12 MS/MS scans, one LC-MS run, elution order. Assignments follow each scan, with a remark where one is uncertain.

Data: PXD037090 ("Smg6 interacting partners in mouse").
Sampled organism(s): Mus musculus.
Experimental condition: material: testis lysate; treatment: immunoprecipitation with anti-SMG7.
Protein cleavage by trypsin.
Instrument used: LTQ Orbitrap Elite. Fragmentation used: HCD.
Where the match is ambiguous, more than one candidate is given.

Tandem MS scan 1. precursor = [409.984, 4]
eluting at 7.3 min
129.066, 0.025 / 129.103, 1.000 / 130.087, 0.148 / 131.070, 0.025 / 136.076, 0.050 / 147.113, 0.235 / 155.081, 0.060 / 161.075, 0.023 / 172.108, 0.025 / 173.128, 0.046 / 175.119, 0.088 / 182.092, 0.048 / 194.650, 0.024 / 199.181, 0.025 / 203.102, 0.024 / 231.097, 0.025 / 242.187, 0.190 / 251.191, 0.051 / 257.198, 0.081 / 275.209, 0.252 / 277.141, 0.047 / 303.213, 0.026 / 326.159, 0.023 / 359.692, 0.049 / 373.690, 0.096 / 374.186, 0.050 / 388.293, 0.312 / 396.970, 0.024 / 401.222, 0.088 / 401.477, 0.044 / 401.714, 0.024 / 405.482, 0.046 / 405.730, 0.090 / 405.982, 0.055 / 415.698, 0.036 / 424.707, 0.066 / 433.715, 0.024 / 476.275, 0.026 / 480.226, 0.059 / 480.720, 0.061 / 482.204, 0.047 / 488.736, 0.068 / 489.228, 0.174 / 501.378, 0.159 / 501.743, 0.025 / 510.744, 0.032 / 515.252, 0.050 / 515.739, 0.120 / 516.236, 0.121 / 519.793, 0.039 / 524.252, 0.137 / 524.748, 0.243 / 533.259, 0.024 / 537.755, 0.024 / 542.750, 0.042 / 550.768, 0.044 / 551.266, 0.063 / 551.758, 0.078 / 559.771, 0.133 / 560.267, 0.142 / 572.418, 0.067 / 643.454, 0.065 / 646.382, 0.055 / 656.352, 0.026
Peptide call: QAKQGNHTEAALLKK
Confidence: 90%
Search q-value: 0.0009 | Protein: Inositol 1,4,5-trisphosphate-gated calcium channel ITPR2 (Itpr2, Q9Z329) | Taxon: Mus musculus
Fragment annotation: 129.103 (y1-H2O); 130.087 (y1-NH3); 147.113 (y1); 172.108 (a2); 182.092 (b2-H2O); 194.650 (y3 2+); 203.102 (TE-CO internal); 231.097 (TE internal); 242.187 (LK internal); 251.191 (y4 2+); 257.198 (y2-H2O); 275.209 (y2); 373.690 (b7-H2O 2+); 374.186 (b7-NH3 2+); 388.293 (y3); 405.482 (p-H2O 4+); 405.730 (p-NH3 4+); 405.982 (p-NH3 4+ 13C); 424.707 (b8-NH3 2+); 482.204 (NHTE internal); 488.736 (b9-H2O 2+); 489.228 (b9-NH3 2+); 501.378 (y4); 524.252 (b10-H2O 2+); 524.748 (b10-NH3 2+); 533.259 (b10 2+); 559.771 (b11-H2O 2+); 560.267 (b11-NH3 2+); 572.418 (y5); 643.454 (y6)

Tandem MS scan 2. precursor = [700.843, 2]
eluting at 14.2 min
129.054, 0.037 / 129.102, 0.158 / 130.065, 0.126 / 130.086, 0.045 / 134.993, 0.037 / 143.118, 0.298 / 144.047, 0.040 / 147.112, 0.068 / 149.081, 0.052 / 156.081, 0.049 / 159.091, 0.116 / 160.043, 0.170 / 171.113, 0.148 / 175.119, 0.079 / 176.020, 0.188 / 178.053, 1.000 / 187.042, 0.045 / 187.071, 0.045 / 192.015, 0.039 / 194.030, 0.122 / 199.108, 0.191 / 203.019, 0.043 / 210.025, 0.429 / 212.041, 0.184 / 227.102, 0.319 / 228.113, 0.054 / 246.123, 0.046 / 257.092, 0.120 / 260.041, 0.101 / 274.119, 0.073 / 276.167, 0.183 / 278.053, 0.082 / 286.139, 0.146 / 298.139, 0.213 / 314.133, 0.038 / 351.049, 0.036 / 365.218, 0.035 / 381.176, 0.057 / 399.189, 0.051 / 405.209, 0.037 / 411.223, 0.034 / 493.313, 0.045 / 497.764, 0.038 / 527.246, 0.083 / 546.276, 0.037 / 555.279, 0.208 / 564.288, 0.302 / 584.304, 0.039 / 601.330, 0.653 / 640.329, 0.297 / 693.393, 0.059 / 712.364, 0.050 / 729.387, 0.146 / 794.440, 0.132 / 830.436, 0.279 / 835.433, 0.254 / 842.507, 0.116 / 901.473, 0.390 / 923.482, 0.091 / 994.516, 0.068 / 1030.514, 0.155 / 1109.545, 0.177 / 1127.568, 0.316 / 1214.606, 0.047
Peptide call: WSPEATQPVETR
Confidence: 99%
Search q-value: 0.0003 | Protein: Insulin-like 3 (Insl3, O09107) | Taxon: Mus musculus
Fragment annotation: 159.091 (imm. W); 175.119 (y1); 246.123 (a2); 274.119 (b2); 276.167 (y2); 298.139 (PEA internal); 314.133 (SPE internal); 399.189 (PEAT internal); 405.209 (y3); 527.246 (PEATQ internal); 555.279 (y10-H2O 2+); 564.288 (y10 2+); 584.304 (y5-NH3); 601.330 (y5); 712.364 (y6-NH3); 729.387 (y6); 830.436 (y7); 901.473 (y8); 1030.514 (y9); 1127.568 (y10); 1214.606 (y11)

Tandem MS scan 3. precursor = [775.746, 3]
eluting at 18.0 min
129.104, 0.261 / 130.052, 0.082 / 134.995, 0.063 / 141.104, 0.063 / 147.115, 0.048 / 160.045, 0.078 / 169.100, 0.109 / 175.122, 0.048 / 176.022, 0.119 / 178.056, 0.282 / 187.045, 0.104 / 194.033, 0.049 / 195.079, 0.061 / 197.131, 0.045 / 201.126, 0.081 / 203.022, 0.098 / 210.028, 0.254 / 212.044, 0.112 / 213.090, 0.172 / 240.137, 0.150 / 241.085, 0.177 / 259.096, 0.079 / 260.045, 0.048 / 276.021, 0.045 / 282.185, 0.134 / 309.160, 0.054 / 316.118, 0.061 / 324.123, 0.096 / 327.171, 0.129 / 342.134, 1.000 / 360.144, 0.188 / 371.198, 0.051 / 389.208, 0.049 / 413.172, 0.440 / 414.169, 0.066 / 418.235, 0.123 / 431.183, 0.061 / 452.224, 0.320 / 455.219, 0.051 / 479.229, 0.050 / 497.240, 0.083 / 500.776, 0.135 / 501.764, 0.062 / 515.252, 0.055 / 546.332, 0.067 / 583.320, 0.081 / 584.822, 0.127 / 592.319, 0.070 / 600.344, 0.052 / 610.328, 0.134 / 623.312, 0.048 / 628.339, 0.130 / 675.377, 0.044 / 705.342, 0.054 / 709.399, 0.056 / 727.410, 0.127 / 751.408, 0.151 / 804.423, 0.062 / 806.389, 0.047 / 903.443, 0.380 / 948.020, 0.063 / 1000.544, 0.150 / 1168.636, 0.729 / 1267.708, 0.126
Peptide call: [+42.0106]-SETAPAASSTLVPAPVEEKPSSK
Confidence: 90%
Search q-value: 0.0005 | Protein: H1.6 linker histone, cluster member (H1f6, I7HFT9) | Taxon: Mus musculus
Fragment annotation: 129.104 (y1-H2O); 130.052 (b1); 141.104 (AP-CO internal); 147.115 (y1); 169.100 (AP internal); 197.131 (VP internal); 240.137 (APA internal); 241.085 (b2-H2O); 259.096 (b2); 327.171 (PAAS internal); 342.134 (b3-H2O); 360.144 (b3); 389.208 (SSTL internal); 413.172 (b4-H2O); 418.235 (y4); 431.183 (b4); 455.219 (PVEE internal); 500.776 (y9 2+); 515.252 (PAASST internal); 546.332 (y5); 583.320 (PVEEK internal); 584.822 (y11 2+); 623.312 (PAPVEE internal); 675.377 (y6); 804.423 (y7); 948.020 (y19 2+); 1000.544 (y9); 1168.636 (y11); 1267.708 (y12)

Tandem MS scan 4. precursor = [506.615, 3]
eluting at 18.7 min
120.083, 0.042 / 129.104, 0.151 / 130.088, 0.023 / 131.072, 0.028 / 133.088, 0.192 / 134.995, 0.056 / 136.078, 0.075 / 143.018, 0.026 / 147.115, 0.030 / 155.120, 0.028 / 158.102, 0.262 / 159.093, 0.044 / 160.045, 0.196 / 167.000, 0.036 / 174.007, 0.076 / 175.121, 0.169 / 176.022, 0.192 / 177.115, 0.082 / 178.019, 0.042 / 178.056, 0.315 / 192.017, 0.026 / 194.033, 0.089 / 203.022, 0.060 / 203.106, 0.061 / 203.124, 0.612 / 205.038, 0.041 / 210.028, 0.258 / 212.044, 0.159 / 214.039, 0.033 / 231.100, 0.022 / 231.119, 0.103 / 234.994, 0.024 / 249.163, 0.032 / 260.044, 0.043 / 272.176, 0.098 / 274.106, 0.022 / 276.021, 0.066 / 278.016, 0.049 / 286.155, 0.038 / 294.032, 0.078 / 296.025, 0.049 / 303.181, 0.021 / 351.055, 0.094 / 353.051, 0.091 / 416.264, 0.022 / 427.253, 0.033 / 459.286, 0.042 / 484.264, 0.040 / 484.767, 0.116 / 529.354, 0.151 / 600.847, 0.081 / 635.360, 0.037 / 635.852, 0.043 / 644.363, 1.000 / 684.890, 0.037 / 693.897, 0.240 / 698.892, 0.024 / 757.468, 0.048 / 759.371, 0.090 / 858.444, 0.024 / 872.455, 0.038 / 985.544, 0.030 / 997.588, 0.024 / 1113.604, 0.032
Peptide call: MVSGETRLDLLQR
Confidence: 90%
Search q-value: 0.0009 | Protein: L-lactate dehydrogenase C chain (Ldhc, P00342) | Taxon: Mus musculus
Fragment annotation: 175.121 (y1); 203.106 (ET-CO internal); 203.124 (a2); 231.100 (ET internal); 231.119 (b2); 274.106 (SGE internal); 286.155 (y2-NH3); 303.181 (y2); 416.264 (y3); 529.354 (y4); 600.847 (y10 2+); 635.360 (y11-H2O 2+); 635.852 (y11-NH3 2+); 644.363 (y11 2+); 684.890 (y12-H2O 2+); 693.897 (y12 2+); 757.468 (y6); 997.588 (y8-NH3)

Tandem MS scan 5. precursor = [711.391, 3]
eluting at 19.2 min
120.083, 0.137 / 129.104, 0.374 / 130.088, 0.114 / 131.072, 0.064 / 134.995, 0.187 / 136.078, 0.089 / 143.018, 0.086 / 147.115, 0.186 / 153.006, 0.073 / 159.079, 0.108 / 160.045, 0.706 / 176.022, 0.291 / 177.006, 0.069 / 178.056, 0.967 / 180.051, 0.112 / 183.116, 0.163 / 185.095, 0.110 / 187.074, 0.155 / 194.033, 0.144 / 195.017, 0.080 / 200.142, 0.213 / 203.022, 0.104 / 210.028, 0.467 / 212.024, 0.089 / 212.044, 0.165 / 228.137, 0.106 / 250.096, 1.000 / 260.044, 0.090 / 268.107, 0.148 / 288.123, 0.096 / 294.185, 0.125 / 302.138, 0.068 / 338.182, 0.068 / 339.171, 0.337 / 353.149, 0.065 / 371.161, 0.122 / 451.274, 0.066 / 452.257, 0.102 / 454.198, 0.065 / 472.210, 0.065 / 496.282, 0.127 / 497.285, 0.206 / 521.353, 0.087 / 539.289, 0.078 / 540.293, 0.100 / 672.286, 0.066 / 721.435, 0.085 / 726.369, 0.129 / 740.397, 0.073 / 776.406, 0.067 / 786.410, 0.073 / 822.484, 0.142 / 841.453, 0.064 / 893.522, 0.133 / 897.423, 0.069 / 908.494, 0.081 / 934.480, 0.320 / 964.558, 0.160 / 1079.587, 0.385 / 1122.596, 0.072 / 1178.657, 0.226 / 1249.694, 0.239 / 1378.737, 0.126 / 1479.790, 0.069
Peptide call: QVQLLVSNQDVDNYKQIK
Confidence: 90%
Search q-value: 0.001 | Protein: Inositol 1,4,5-trisphosphate-gated calcium channel ITPR2 (Itpr2, Q9Z329) | Taxon: Mus musculus
Fragment annotation: 129.104 (y1-H2O); 130.088 (y1-NH3); 136.078 (imm. Y); 147.115 (y1); 200.142 (a2); 228.137 (b2); 339.171 (b3-NH3); 451.274 (b4-H2O); 452.257 (b4-NH3); 726.369 (y12 2+); 908.494 (y7); 1122.596 (y9)

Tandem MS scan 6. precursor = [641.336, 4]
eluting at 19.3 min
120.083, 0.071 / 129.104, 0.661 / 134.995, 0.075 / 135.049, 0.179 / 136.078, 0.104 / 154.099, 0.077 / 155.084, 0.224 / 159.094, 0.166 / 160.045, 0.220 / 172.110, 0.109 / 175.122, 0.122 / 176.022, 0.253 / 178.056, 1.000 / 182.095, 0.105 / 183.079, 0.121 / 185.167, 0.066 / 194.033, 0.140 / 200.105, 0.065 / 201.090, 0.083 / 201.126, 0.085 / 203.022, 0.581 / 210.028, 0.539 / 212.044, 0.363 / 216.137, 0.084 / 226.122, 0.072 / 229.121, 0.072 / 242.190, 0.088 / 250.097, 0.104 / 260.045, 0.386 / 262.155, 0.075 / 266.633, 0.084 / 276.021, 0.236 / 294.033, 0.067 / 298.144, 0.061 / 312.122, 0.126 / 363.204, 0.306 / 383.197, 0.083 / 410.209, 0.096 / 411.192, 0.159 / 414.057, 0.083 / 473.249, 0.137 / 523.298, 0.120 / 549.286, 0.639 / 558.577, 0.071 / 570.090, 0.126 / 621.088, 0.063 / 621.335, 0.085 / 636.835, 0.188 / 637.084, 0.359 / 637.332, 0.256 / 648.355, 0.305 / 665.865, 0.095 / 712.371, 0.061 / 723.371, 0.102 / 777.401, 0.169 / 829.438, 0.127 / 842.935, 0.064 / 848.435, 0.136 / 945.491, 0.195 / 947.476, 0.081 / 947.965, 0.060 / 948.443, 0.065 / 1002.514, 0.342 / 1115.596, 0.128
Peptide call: QAEVLKAEM[+15.9949]TDSKLGPAEVWTSR
Confidence: 90%
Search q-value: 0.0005 | Protein: Nonsense-mediated mRNA decay factor SMG7 (Smg7, Q5RJH6) | Taxon: Mus musculus
Fragment annotation: 159.094 (imm. W); 172.110 (a2); 175.122 (y1); 182.095 (b2-H2O); 183.079 (b2-NH3); 200.105 (b2); 226.122 (GPA internal); 262.155 (y2); 266.633 (y4-NH3 2+); 298.144 (PAE internal); 312.122 (b3-NH3); 363.204 (y3); 410.209 (b4-H2O); 411.192 (b4-NH3); 473.249 (y8 2+); 523.298 (b5-H2O); 549.286 (y4); 636.835 (p-H2O 4+); 637.084 (p-NH3 4+); 637.332 (p-NH3 4+ 13C); 648.355 (y5); 665.865 (y12 2+); 712.371 (y19 3+); 777.401 (y6); 848.435 (y7); 945.491 (y8); 947.476 (y17 2+); 1002.514 (y9); 1115.596 (y10)

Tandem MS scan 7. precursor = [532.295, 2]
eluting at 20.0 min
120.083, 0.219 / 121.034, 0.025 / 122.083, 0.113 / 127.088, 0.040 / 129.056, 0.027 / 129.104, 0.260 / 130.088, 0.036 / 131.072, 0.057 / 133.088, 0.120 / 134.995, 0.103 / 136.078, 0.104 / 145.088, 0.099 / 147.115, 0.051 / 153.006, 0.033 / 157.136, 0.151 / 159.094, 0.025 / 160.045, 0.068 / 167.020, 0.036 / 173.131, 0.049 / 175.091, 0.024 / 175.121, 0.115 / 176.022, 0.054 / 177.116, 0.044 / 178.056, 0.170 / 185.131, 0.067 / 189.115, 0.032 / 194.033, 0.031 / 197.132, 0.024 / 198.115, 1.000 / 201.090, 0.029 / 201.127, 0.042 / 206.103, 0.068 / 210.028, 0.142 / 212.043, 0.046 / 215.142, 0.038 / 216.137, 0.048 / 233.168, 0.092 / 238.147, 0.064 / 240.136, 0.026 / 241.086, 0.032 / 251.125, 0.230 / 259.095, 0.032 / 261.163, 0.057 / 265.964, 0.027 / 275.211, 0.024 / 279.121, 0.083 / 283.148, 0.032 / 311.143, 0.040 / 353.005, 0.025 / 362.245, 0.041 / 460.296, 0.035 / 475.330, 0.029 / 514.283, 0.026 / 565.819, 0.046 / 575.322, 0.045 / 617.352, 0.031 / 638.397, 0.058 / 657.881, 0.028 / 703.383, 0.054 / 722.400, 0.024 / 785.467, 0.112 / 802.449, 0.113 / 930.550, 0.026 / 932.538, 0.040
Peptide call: MFFYLSKK
Confidence: 90%
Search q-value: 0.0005
Fragment annotation: 120.083 (imm. F); 129.104 (y1-H2O); 130.088 (y1-NH3); 136.078 (imm. Y); 147.115 (y1); 251.125 (a2); 275.211 (y2); 279.121 (b2); 362.245 (y3); 475.330 (y4); 638.397 (y5); 785.467 (y6); 932.538 (y7)

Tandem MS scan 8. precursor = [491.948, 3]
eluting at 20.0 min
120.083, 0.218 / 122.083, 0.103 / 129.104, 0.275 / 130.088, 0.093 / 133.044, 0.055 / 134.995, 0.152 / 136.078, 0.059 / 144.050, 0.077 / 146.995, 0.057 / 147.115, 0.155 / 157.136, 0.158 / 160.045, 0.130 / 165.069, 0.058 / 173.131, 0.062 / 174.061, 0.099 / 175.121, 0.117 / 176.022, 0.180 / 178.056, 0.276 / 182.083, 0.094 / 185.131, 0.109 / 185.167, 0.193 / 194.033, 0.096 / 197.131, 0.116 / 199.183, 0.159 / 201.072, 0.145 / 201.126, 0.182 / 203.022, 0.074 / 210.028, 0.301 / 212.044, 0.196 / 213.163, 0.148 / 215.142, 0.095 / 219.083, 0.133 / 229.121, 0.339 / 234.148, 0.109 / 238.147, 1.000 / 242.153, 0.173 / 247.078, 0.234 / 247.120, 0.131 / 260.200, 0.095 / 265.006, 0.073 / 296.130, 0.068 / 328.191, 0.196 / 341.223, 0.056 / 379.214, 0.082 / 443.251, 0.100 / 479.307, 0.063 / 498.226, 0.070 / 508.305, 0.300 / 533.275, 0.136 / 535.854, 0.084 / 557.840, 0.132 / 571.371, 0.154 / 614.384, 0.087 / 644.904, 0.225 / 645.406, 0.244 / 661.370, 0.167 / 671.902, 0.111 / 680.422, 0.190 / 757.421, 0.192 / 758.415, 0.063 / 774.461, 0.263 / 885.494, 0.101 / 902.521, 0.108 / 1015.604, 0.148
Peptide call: MDLVLQLKNNASK
Confidence: 90%
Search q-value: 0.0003 | Protein: Inositol 1,4,5-trisphosphate-gated calcium channel ITPR2 (Itpr2, Q9Z329) | Taxon: Mus musculus
Fragment annotation: 129.104 (y1-H2O); 130.088 (y1-NH3); 147.115 (y1); 219.083 (a2); 234.148 (y2); 247.078 (b2); 328.191 (DLV internal); 341.223 (VLQ internal); 443.251 (y8-NH3 2+); 508.305 (y9 2+); 533.275 (y5); 557.840 (y10 2+); 614.384 (y11 2+); 661.370 (y6); 671.902 (y12 2+); 774.461 (y7); 885.494 (y8-NH3); 902.521 (y8); 1015.604 (y9)

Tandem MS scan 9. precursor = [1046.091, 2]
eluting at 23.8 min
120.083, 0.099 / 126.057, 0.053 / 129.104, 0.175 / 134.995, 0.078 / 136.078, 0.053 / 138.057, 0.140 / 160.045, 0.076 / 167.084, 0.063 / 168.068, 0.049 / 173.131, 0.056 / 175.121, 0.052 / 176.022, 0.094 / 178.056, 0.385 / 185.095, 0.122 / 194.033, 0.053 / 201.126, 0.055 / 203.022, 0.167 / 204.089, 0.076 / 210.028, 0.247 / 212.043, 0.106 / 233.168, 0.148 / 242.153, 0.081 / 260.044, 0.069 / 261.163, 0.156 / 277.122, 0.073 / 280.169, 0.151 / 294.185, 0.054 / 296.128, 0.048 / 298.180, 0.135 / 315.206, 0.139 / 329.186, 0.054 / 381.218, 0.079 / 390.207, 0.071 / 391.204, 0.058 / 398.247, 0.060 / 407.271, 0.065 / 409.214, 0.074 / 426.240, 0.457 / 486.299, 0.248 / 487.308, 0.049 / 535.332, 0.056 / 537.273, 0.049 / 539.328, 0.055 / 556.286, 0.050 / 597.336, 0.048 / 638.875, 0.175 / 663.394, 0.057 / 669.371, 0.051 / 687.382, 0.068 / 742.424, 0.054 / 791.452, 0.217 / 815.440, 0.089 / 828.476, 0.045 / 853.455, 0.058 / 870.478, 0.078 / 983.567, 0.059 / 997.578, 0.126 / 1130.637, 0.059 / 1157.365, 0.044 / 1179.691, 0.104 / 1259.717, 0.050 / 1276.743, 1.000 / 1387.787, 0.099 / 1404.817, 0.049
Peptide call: LFEPSLQPPVIQQQPLEK
Confidence: 90%
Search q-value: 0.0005 | Protein: Nonsense-mediated mRNA decay factor SMG7 (Smg7, Q5RJH6) | Taxon: Mus musculus
Fragment annotation: 120.083 (imm. F); 129.104 (y1-H2O); 233.168 (a2); 261.163 (b2); 280.169 (PSL-H2O internal); 294.185 (PPV internal); 298.180 (PSL internal); 329.186 (SLQ internal); 390.207 (b3); 407.271 (PPVI internal); 426.240 (PSLQ internal); 486.299 (y4); 535.332 (PPVIQ internal); 556.286 (b5-H2O); 597.336 (y5-NH3); 638.875 (y11 2+); 663.394 (PPVIQQ internal); 669.371 (b6-H2O); 687.382 (b6); 742.424 (y6); 815.440 (b7); 853.455 (y7-NH3); 870.478 (y7); 983.567 (y8); 1179.691 (y10); 1259.717 (y11-NH3); 1276.743 (y11); 1387.787 (y12-NH3)

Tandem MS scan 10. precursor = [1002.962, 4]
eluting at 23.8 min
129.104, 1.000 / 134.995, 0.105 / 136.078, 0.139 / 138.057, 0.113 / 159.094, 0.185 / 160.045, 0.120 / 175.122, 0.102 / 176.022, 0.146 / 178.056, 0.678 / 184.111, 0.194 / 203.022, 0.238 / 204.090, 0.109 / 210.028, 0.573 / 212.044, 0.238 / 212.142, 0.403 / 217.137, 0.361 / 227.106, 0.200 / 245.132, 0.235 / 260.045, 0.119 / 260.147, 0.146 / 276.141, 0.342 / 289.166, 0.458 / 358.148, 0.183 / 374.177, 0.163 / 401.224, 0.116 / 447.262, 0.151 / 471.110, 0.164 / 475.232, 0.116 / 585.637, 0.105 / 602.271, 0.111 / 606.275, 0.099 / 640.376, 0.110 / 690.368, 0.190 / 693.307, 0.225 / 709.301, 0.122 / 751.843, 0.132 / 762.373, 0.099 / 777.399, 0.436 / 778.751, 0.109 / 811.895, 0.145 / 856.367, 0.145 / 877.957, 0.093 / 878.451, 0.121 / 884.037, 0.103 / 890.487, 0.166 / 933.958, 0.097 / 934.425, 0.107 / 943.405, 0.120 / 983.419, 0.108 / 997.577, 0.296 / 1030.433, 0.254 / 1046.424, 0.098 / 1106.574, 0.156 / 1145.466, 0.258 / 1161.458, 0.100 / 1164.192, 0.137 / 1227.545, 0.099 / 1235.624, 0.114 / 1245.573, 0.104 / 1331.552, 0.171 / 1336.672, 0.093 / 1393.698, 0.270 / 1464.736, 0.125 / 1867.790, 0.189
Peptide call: MKPFPM[+15.9949]EPYNHNPSEVKVPEFYWDSSYSMADNR
Confidence: 55%
Alternative assignments: M[+15.9949]KPFPMEPYNHNPSEVKVPEFYWDSSYSMADNR (35%)
The doubt is over which residue is modified.
Protein: Nonsense-mediated mRNA decay factor SMG7 (Smg7, Q5RJH6) | Taxon: Mus musculus
Fragment annotation, assuming the first: 136.078 (imm. Y); 159.094 (imm. W); 175.122 (y1); 260.147 (b2); 289.166 (y2); 374.177 (PEF internal); 475.232 (y4); 606.275 (y5); 640.376 (PSEVKV internal); 693.307 (y6); 751.843 (b12 2+); 856.367 (y7); 943.405 (y8); 1030.433 (y9); 1145.466 (y10); 1245.573 (y21-NH3 2+); 1331.552 (y11); 1867.790 (y15)

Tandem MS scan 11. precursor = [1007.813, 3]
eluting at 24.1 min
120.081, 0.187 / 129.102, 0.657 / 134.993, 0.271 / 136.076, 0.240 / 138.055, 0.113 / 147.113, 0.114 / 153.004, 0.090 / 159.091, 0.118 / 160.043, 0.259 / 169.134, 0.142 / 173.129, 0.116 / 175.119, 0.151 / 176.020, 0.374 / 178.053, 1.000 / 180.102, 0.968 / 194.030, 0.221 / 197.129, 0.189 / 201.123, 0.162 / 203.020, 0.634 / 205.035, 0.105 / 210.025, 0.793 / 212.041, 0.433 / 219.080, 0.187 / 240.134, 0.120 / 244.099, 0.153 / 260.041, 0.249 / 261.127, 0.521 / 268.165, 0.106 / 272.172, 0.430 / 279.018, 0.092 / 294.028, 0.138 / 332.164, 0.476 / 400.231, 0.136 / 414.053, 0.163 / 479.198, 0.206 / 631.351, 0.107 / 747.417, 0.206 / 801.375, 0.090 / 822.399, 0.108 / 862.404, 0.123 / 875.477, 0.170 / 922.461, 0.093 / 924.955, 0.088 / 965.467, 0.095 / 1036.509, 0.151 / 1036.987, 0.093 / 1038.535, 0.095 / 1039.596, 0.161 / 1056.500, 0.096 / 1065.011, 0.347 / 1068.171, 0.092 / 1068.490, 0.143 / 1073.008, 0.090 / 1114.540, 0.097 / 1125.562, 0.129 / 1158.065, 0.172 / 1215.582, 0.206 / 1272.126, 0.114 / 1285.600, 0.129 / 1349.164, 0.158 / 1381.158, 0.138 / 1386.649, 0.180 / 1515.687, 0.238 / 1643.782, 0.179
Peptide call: LM[+15.9949]AM[+15.9949]IDSVGPMTVKETC[+57.0215]SYQSFLQPR
Confidence: 99%
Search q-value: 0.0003 | Protein: Testis-expressed protein 101 (Tex101, Q9JMI7) | Taxon: Mus musculus
Fragment annotation: 120.081 (imm. F); 136.076 (imm. Y); 175.119 (y1); 197.129 (b2-CH4SO); 261.127 (b2); 268.165 (b3-CH4SO); 272.172 (y2); 332.164 (b3); 400.231 (y3); 479.198 (b4); 747.417 (y6); 822.399 (y13 2+); 875.477 (y7); 922.461 (y15 2+); 1036.509 (y17 2+); 1038.535 (y8); 1056.500 (y18-NH3 2+); 1065.011 (y18 2+); 1114.540 (y19 2+); 1125.562 (y9); 1158.065 (y20 2+); 1215.582 (y21 2+); 1272.126 (y22 2+); 1285.600 (y10); 1381.158 (y24 2+); 1386.649 (y11); 1515.687 (y12); 1643.782 (y13)

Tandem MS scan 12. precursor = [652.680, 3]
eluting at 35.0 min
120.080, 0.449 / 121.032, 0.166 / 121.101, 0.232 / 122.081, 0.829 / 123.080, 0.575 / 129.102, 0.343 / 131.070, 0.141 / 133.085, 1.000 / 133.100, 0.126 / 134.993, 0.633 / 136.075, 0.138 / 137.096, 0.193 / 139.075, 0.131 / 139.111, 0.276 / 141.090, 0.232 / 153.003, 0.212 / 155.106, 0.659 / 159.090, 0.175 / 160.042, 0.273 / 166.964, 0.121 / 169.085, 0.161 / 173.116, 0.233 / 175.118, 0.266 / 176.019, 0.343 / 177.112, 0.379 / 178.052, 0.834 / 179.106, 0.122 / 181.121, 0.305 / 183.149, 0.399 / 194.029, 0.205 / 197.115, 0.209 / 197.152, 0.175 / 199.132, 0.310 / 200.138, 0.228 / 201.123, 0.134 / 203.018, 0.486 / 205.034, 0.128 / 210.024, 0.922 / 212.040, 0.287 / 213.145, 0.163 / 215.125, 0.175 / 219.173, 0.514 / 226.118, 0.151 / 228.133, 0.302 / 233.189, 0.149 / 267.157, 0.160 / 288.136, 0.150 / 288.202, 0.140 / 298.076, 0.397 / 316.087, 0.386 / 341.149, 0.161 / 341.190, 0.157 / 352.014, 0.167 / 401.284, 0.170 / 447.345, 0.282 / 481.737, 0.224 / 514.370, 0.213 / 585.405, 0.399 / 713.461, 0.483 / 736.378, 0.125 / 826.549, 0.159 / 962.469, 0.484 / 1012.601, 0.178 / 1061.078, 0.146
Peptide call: NLDPC[+57.0215]SSAVDALQALLLR
Confidence: 90%
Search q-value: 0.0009 | Protein: Maestro heat-like repeat-containing protein family member 1 (Mroh1, E0CZ22) | Taxon: Mus musculus
Fragment annotation: 175.118 (y1); 200.138 (a2); 228.133 (b2); 288.202 (y2); 401.284 (y3); 514.370 (y4); 585.405 (y5); 713.461 (y6); 826.549 (y7); 1012.601 (y9)